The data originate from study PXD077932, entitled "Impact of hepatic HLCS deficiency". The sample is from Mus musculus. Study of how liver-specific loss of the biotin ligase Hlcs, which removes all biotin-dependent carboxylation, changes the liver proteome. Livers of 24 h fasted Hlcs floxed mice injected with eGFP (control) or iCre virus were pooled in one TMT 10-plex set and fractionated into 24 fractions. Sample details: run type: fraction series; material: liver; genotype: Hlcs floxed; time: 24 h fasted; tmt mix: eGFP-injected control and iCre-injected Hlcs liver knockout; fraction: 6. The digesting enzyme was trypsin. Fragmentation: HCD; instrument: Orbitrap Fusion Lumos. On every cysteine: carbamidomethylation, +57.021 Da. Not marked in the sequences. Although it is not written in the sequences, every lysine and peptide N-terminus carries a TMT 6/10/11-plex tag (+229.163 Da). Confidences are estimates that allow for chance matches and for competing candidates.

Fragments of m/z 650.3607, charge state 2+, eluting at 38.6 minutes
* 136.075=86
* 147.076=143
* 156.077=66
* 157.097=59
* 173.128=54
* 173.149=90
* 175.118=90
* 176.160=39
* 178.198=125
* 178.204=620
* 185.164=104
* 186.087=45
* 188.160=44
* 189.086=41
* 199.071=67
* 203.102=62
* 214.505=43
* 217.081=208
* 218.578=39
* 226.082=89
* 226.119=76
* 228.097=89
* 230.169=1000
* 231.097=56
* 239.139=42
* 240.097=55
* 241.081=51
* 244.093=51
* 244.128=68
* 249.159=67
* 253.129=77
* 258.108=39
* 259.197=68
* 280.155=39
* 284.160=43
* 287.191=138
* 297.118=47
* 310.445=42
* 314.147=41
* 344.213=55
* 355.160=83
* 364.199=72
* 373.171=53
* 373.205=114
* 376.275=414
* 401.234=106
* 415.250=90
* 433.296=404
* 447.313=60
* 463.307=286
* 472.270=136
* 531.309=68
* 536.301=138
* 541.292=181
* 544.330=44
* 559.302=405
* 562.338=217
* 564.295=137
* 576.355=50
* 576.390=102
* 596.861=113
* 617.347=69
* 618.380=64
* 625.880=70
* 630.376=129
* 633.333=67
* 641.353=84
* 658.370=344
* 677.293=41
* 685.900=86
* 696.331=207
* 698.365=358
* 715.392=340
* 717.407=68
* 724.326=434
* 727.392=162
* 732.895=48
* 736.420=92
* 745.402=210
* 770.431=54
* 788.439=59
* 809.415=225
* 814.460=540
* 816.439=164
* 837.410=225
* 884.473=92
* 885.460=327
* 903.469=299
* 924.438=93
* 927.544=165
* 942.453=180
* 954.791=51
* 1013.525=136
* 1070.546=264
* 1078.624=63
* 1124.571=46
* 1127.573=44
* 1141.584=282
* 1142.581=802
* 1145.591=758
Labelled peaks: tag ion (230.17), b5 (724.33), y1 (376.28), y2 (463.31), a6 (809.42), b6 (837.41), a5 (696.33), a4 (536.30), b1 (287.19), b4 (564.30), y7 (1013.53), b3 (401.23), y3 (576.39), b7 (924.44), y4 (736.42), Imm-Y (136.08), precursor-H2O++ (641.35), a1 (259.20), b2 (344.21)
Candidate sequences: {"GGGYCISK": "99%"}
Intensity explained: 26%
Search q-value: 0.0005
Observed mass: 1298.707 Da